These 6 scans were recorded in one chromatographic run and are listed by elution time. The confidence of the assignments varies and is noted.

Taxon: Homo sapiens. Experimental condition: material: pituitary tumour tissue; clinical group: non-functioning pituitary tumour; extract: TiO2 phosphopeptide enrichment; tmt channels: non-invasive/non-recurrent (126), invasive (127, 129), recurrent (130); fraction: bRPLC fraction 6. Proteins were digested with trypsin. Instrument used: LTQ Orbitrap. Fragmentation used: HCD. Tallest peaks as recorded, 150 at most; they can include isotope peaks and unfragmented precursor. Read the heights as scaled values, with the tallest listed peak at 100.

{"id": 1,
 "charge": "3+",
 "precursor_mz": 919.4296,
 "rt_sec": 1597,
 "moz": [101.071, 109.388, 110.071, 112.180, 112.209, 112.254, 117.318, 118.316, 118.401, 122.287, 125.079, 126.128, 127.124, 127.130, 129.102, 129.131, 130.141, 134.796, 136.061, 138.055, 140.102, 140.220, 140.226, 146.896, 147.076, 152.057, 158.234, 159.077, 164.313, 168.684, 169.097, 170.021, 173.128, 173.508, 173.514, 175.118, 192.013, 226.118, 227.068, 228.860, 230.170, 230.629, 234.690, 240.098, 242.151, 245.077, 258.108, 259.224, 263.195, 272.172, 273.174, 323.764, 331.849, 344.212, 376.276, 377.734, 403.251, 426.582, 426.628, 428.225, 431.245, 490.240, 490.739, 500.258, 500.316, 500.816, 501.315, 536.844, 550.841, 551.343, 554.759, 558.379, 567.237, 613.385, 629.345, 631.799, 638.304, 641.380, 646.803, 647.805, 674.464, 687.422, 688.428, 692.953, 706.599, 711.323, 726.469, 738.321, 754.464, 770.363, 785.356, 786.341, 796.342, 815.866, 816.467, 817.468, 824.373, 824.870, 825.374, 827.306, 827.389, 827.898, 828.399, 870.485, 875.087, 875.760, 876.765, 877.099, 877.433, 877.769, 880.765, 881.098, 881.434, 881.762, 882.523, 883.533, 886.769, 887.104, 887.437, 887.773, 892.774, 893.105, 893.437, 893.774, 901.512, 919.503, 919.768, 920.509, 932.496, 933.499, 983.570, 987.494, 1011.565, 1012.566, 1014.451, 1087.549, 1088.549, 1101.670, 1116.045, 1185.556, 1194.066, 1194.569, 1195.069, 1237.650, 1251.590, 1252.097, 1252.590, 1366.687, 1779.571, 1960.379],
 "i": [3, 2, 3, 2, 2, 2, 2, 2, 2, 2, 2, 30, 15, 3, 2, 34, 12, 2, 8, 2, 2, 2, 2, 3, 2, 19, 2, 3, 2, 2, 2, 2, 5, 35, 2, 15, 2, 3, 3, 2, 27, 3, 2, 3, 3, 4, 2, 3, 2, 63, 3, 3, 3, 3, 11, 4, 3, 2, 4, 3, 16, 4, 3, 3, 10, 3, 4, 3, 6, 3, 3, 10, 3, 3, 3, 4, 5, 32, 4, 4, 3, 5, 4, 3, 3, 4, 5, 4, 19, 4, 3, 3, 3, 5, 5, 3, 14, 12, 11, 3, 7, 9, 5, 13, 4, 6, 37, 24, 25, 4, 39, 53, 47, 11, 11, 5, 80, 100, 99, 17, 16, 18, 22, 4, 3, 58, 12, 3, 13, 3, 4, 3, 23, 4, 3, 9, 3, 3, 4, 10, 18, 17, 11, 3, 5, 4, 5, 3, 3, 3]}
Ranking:
- (tmt)-GGSPIIQEPEEPSEHREESS(ph)PR: strong, 95%
Matched intensity: 49%
Stretches of unproven order: G1-G2, P4-I5, P9-E10, E11-E18, S19-S20
Marked peaks:
175.118  y1
272.172  y2
344.212  b2
431.245  b3
641.380  b5
754.464  b6
882.523  b7
1011.565  b8
1237.650  b10
1116.045  b18(2+)
428.225  y4-H3PO4
490.240  y8-H3PO4(2+)
554.759  y9-H3PO4(2+)
646.803  y11-H3PO4(2+)
711.323  y12-H3PO4(2+)
824.373  y14-H3PO4(2+)
1194.066  b20-H3PO4(2+)
403.251  a3
613.385  a5
726.469  a6
983.570  a8
886.769  p-H3PO4(3+)
240.098  int. QE-H2O
242.151  int. IQ
258.108  int. QE
101.071  immonium Q
110.071  immonium H
230.170  tag ion
126.128  tag reporter
127.124  tag reporter
127.130  tag reporter
129.131  tag reporter
130.141  tag reporter
273.174  y2 iso1
490.739  y8-H3PO4(2+) iso1
824.870  y14-H3PO4(2+) iso1
825.374  y14-H3PO4(2+) iso2
883.533  b7 iso1
887.104  p-H3PO4(3+) iso1
887.437  p-H3PO4(3+) iso2
887.773  p-H3PO4(3+) iso3
1012.566  b8 iso1
1194.569  b20-H3PO4(2+) iso1
1195.069  b20-H3PO4(2+) iso2

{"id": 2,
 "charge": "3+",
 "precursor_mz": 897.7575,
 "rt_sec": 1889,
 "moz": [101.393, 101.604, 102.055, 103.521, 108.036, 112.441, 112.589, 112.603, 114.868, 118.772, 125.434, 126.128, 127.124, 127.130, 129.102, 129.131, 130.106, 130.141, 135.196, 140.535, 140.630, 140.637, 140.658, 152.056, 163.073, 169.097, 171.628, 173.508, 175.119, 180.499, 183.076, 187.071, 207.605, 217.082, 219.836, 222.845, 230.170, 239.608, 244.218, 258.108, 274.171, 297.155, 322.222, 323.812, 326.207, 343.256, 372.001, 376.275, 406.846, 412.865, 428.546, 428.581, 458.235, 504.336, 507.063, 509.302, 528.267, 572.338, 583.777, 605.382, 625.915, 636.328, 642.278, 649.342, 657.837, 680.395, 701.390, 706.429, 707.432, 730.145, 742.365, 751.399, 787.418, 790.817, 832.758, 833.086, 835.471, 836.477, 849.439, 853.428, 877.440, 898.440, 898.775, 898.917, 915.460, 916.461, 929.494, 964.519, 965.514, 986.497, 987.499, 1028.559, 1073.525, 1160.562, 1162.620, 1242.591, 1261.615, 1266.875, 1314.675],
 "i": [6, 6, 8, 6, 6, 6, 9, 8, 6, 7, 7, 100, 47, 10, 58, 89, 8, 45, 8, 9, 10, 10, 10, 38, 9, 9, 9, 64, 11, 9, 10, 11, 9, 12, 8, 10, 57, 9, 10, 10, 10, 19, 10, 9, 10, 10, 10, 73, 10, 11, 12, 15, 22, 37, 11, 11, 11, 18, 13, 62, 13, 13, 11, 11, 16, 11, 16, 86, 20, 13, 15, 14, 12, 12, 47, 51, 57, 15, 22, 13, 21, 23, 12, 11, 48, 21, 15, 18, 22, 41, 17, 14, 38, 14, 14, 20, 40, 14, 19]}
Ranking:
- (tmt)-LQEEGEASSTTS(ph)PTEETTQK(tmt): strong, 90%
Matched intensity: 48%
Stretches of unproven order: Q2-E6, T11-S12, P13-T14
Marked peaks:
376.275  y1
504.336  y2
605.382  y3
706.429  y4
835.471  y5
964.519  y6
1162.620  y8
343.256  b1
915.460  b6
986.497  b7
1073.525  b8
1160.562  b9
1261.615  b10
258.108  int. GEA
102.055  immonium E
230.170  tag ion
126.128  tag reporter
127.124  tag reporter
127.130  tag reporter
129.131  tag reporter
130.141  tag reporter
707.432  y4 iso1
836.477  y5 iso1
916.461  b6 iso1
987.499  b7 iso1

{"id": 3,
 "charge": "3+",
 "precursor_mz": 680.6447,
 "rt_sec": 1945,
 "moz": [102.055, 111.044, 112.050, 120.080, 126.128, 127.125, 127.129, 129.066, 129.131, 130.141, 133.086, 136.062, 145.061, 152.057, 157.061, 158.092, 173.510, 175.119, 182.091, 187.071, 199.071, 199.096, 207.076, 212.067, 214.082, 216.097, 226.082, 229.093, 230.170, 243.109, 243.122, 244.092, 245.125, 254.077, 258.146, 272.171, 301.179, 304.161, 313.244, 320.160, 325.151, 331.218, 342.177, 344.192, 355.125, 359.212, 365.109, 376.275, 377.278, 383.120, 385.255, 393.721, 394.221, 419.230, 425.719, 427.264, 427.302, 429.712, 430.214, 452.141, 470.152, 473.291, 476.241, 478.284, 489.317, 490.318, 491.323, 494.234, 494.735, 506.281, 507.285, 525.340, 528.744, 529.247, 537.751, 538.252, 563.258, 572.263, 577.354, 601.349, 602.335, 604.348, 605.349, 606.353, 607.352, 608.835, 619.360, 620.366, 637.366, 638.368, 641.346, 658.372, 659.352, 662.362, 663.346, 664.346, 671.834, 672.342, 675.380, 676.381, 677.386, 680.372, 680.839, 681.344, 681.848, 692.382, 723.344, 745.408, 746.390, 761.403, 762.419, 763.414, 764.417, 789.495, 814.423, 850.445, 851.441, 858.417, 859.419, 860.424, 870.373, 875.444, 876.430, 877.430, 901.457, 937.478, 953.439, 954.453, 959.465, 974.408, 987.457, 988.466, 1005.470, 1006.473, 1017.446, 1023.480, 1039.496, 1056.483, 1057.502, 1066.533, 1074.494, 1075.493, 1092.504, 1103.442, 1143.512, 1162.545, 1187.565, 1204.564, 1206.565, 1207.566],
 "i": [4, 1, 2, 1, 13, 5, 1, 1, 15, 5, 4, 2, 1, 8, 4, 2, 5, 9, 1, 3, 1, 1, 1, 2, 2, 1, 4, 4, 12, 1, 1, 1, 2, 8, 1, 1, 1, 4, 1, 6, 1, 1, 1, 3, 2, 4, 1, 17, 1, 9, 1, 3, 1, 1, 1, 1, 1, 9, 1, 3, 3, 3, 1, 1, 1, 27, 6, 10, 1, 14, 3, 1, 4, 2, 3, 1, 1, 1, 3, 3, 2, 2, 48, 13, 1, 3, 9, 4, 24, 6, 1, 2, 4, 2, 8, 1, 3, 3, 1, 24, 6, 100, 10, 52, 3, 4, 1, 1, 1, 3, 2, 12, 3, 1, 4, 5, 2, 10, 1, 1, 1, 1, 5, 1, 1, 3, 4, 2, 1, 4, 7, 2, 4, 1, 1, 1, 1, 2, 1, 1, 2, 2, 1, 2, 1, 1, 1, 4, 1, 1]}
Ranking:
- (tmt)-EFVSS(ph)DESSSGENK(tmt): strong, 95%
Matched intensity: 42%
Stretches of unproven order: S5-D6
Marked peaks:
376.275  y1
490.318  y2
619.360  y3
676.381  y4
763.414  y5
850.445  y6
937.478  y7
359.212  b1
506.281  b2
605.349  b3
692.382  b4
974.408  b6
1103.442  b7
473.291  y2-NH3
601.349  y3-H2O
602.335  y3-NH3
301.179  y3-H2O(2+)
658.372  y4-H2O
659.352  y4-NH3
745.408  y5-H2O
746.390  y5-NH3
761.403  b5-H3PO4
876.430  b6-H3PO4
1005.470  b7-H3PO4
1092.504  b8-H3PO4
331.218  a1
478.284  a2
577.354  a3
145.061  int. SG
187.071  int. GE
216.097  int. EN-CO
226.082  int. EN-H2O
244.092  int. EN
102.055  immonium E
120.080  immonium F
230.170  tag ion
126.128  tag reporter
127.125  tag reporter
127.129  tag reporter
129.131  tag reporter
130.141  tag reporter
377.278  y1 iso1
491.323  y2 iso1
507.285  b2 iso1
606.353  b3 iso1
607.352  b3 iso2
620.366  y3 iso1
677.386  y4 iso1
764.417  y5 iso1
851.441  y6 iso1
877.430  b6-H3PO4 iso1
1006.473  b7-H3PO4 iso1

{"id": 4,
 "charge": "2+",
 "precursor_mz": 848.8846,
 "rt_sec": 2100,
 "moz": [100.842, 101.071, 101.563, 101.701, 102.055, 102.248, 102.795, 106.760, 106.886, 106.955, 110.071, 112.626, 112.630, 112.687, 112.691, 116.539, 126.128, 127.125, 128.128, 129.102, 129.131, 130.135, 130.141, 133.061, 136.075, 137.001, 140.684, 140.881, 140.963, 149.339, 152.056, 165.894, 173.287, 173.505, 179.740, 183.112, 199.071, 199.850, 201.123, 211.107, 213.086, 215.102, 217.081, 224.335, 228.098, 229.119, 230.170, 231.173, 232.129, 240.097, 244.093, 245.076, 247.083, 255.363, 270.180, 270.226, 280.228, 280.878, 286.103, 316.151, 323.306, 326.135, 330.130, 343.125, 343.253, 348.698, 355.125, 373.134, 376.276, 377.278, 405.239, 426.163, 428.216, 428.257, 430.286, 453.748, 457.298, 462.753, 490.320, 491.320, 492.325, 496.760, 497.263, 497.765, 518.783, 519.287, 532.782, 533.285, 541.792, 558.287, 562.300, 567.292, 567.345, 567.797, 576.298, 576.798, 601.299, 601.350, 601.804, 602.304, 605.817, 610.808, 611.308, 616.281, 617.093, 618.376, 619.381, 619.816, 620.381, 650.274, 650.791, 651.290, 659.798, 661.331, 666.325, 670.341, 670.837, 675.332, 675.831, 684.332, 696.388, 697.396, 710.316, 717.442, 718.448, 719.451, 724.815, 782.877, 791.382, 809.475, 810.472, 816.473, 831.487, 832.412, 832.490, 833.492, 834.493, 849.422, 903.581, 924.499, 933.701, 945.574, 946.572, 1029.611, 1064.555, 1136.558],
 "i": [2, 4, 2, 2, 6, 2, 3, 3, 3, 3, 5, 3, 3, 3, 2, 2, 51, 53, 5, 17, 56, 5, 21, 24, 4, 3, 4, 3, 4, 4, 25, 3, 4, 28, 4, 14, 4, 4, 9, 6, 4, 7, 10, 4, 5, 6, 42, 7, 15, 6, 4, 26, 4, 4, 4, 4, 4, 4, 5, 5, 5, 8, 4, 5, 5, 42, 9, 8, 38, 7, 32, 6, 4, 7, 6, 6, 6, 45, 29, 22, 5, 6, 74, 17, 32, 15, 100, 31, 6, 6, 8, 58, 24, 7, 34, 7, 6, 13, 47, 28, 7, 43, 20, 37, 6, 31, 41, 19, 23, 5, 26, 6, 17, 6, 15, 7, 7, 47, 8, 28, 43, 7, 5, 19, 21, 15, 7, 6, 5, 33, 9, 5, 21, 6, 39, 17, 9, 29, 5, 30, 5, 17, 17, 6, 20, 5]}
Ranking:
- (tmt)-ISHELDS(ph)ASSEVN: strong, 95%
Matched intensity: 41%
Stretches of unproven order: S7-E11
Marked peaks:
133.061  y1
232.129  y2
343.253  b1
430.286  b2
567.345  b3
696.388  b4
809.475  b5
924.499  b6
462.753  b6(2+)
215.102  y2-NH3
453.748  b6-H2O(2+)
497.263  b7-H3PO4(2+)
1064.555  b8-H3PO4
532.782  b8-H3PO4(2+)
576.298  b9-H3PO4(2+)
616.281  b9-H2O(2+)
619.816  b10-H3PO4(2+)
659.798  b10-H2O(2+)
684.332  b11-H3PO4(2+)
316.151  int. SEV
102.055  immonium E
110.071  immonium H
230.170  tag ion
126.128  tag reporter
127.125  tag reporter
128.128  tag reporter
129.131  tag reporter
130.135  tag reporter
130.141  tag reporter
231.173  tag ion iso1
497.765  b7-H3PO4(2+) iso1
533.285  b8-H3PO4(2+) iso1
576.798  b9-H3PO4(2+) iso1
697.396  b4 iso1
810.472  b5 iso1

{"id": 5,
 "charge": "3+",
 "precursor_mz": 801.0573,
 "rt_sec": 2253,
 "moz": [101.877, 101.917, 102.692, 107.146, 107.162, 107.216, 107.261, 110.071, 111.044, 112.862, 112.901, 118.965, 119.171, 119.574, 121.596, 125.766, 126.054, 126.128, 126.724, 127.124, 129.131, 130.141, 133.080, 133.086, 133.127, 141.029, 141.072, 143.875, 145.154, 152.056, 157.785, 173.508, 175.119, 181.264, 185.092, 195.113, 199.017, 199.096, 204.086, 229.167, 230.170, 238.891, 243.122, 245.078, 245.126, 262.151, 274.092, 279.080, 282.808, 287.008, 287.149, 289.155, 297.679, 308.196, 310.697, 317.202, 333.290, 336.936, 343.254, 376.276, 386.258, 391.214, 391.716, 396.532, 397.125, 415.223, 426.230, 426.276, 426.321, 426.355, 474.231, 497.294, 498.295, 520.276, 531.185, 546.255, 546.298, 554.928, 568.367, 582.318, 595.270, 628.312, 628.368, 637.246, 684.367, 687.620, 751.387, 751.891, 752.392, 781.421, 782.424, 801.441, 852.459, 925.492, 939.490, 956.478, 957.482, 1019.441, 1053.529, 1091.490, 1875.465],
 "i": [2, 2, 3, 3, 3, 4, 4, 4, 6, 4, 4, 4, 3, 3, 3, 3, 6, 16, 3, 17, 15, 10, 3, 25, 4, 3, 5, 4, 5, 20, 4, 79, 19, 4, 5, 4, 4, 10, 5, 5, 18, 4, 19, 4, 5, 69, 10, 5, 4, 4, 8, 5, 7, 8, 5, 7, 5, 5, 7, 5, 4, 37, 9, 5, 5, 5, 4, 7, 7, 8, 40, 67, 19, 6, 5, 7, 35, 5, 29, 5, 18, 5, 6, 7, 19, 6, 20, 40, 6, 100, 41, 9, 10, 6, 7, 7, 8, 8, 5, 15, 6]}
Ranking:
- (tmt)-SPT(ph)PPSSAGLGSNSAPPIPDSR: strong, 95%
Matched intensity: 49%
Stretches of unproven order: P2-T3, P4-G9, L10-S12, P17-I18, P19-D20
Marked peaks:
175.119  y1
262.151  y2
474.231  y4
684.367  y6
781.421  y7
391.214  y7(2+)
852.459  y8
939.490  y9
1053.529  y10
317.202  b1
595.270  b3
1091.490  b9
245.126  y2-NH3
497.294  b3-H3PO4
386.258  a2
185.092  int. PS
195.113  int. PP
308.196  int. PPI
520.276  int. PPIPD
230.170  tag ion
126.128  tag reporter
127.124  tag reporter
129.131  tag reporter
130.141  tag reporter
391.716  y7(2+) iso1
498.295  b3-H3PO4 iso1
782.424  y7 iso1

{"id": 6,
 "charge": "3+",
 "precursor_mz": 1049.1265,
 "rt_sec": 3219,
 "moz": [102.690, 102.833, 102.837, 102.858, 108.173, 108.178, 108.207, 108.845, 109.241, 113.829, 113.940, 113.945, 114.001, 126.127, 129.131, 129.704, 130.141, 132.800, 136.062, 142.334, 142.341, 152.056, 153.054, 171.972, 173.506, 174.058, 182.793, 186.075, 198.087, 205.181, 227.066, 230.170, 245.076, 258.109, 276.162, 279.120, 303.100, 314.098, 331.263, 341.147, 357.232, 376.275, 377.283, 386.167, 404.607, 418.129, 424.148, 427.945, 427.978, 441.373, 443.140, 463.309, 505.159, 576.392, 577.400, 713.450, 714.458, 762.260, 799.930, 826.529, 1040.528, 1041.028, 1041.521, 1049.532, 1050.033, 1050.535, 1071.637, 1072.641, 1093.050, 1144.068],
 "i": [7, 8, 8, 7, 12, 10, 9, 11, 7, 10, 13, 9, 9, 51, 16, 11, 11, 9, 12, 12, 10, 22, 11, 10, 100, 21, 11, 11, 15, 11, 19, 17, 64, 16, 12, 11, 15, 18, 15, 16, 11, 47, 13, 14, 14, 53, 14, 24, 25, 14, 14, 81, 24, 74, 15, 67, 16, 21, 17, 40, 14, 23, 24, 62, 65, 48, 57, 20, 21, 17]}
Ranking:
- (ac)-MEDSQETSPSSNNSS(ph)EELSSALHLSK(tmt): very weak, 35%
- (ac)-MEDSQETSPSSNNS(ph)SEELSSALHLSK(tmt): very weak, 35%
- (ac)-MEDSQETS(ph)PSSNNSSEELSSALHLSK(tmt): very weak, 15%
- (ac)-MEDSQETSPS(ph)SNNSSEELSSALHLSK(tmt): very weak, 5%
The peaks do not settle the modification site.
Marked peaks (top candidate):
376.275  y1
463.309  y2
576.392  y3
713.450  y4
357.232  y4(2+)
826.529  y5
1071.637  y8
174.058  b1
303.100  b2
418.129  b3
505.159  b4
762.260  b6
799.930  y13-H3PO4(2+)
1093.050  y19-H3PO4(2+)
227.066  int. ED-H2O
245.076  int. ED
258.109  int. QE
386.167  int. PSSN
230.170  tag ion
126.127  tag reporter
129.131  tag reporter
130.141  tag reporter
577.400  y3 iso1
714.458  y4 iso1
1072.641  y8 iso1